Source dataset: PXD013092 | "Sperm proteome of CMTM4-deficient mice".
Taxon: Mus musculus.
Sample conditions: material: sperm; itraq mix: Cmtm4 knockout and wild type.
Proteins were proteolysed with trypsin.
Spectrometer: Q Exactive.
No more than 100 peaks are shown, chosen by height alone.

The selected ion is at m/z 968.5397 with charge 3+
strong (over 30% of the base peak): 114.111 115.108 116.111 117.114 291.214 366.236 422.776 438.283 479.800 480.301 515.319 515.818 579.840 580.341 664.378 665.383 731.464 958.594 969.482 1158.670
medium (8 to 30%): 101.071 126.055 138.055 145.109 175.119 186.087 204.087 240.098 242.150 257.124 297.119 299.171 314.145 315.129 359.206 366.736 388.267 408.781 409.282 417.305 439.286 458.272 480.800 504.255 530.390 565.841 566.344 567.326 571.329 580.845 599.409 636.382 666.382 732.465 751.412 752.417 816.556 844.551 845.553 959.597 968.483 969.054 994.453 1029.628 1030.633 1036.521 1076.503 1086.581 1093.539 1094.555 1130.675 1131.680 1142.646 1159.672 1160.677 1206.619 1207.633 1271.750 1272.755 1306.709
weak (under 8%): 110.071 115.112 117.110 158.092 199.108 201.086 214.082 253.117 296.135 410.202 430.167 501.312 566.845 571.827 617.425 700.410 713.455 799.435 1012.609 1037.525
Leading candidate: (itraq4)-K(itraq4)ISNINAEIQQGLLGGNNSPEFK(itraq4) - secure, 99%
Formula: C119[13C]9H211N34[15N]3O39 | Theoretical neutral mass: 2902.5878 Da | Precursor mass error: +3.3 ppm | Matched intensity: 84% | Backbone bonds with an ion: 18 of 22 | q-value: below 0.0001 | Source protein: Sperm equatorial segment protein 1 (Spesp1, Q9D5A0) | Residues: 262-284 | Measured neutral mass: 2902.597 Da
What each peak is: 291.214 y1, 438.283 y2, 567.326 y3, 664.378 y4, 751.412 y5, 1036.521 y8, 1093.539 y9, 1206.619 y10, 417.305 b1, 530.390 b2, 617.425 b3, 731.464 b4, 366.236 b4++, 844.551 b5, 422.776 b5++, 958.594 b6, 479.800 b6++, 1029.628 b7, 515.319 b7++, 1158.670 b8, 579.840 b8++, 1271.750 b9, 636.382 b9++, 700.410 b10++, 1076.503 y9-NH3, 599.409 b3-H2O, 713.455 b4-H2O, 1012.609 b7-NH3, 571.329 b8-NH3++, 816.556 a5, 1130.675 a8, 158.092 int(NA-CO), 186.087 int(NA), 201.086 int(AE), 242.150 int(IQ), 257.124 int(QQ), 297.119 int(NAE-H2O), 299.171 int(INA), 314.145 int(QQG), 315.129 int(NAE), 101.071 Q immonium, 145.109 intact tag, 114.111 reporter ion, 115.108 reporter ion, 115.112 reporter ion, 116.111 reporter ion, 117.110 reporter ion, 117.114 reporter ion, 366.736 b4++ iso1, 439.286 y2 iso1, 480.301 b6++ iso1, 480.800 b6++ iso2, 515.818 b7++ iso1, 571.827 b8-NH3++ iso1, 580.341 b8++ iso1, 580.845 b8++ iso2, 665.383 y4 iso1, 666.382 y4 iso2, 732.465 b4 iso1, 752.417 y5 iso1, 845.553 b5 iso1, 959.597 b6 iso1, 1030.633 b7 iso1, 1037.525 y8 iso1, 1131.680 a8 iso1, 1159.672 b8 iso1, 1160.677 b8 iso2, 1272.755 b9 iso1